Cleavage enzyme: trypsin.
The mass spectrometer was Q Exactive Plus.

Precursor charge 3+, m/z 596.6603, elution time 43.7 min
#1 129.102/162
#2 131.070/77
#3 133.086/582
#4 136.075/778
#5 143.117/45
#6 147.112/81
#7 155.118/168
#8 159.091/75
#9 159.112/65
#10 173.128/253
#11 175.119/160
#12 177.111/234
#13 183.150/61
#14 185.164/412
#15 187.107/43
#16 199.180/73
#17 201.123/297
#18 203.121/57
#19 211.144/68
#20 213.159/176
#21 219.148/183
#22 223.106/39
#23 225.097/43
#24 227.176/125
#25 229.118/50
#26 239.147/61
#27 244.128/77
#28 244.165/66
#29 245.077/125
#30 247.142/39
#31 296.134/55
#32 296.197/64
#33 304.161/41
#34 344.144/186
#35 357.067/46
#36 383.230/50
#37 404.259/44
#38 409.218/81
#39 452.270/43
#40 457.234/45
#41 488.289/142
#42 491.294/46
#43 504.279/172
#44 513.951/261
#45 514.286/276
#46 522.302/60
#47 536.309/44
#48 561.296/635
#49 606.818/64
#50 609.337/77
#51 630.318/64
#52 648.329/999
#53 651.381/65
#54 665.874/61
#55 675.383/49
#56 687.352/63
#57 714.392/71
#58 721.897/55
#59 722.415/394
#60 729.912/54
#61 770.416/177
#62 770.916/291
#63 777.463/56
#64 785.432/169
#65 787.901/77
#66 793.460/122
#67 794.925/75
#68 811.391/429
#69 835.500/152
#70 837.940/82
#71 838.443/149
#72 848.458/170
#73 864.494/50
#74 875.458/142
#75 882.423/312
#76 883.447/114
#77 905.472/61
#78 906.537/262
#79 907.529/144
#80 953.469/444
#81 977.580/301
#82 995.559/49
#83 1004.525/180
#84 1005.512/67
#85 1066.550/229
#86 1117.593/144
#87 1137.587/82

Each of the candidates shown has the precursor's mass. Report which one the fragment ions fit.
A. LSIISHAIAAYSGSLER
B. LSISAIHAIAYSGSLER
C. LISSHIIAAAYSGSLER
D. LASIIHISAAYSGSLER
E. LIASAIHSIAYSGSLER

Answer: A

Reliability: 99%
Peak labels:
Y immonium	136.08
a(2)	173.13
y(1)	175.12
internal II-CO	199.18
b(2)	201.12
internal SH	225.10
internal II	227.18
y(4)-NH3++	244.13
internal SHA	296.13
b(3)-H2O	296.20
y(2)	304.16
internal ISHA	409.22
y(4)	504.28
y(5)	561.30
y(6)-H2O	630.32
y(6)	648.33
b(6)	651.38
b(7)	722.42
y(7)	811.39
b(8)	835.50
y(16)++	837.94
y(16)++ isotope	838.44
y(8)	882.42
b(9)	906.54
y(9)	953.47
b(10)	977.58
y(10)	1066.55
y(11)	1137.59